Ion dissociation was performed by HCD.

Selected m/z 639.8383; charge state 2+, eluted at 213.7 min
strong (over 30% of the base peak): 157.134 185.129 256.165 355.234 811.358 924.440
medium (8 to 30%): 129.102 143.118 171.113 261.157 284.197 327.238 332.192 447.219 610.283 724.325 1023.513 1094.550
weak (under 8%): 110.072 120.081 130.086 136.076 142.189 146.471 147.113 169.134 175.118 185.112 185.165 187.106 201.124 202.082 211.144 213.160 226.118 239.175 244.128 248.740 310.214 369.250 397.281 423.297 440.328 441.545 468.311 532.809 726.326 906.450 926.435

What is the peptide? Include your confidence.
ALAVLSNYDANK, probability 99%

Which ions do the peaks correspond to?
  256.17 b3+
  185.13 b2+
  924.44 y8+
  811.36 y7+
  157.13 a2+
  355.23 b4+
  143.12 int(AV-CO)
  327.24 a4+
  1094.55 y10+
  1023.51 y9+
  129.10 y1-H2O+
  724.33 y6+
  332.19 y3+
  261.16 y2+
  284.20 int(LAV)
  171.11 int(AV)
  447.22 y4+
  610.28 y5+
  147.11 y1+
  185.17 int(VL-CO)
  136.08 Y immonium
  130.09 y1-NH3+
  201.12 int(LS)
  202.08 int(SN)
  244.13 y2-NH3+
  397.28 int(LAVL)
  213.16 int(VL)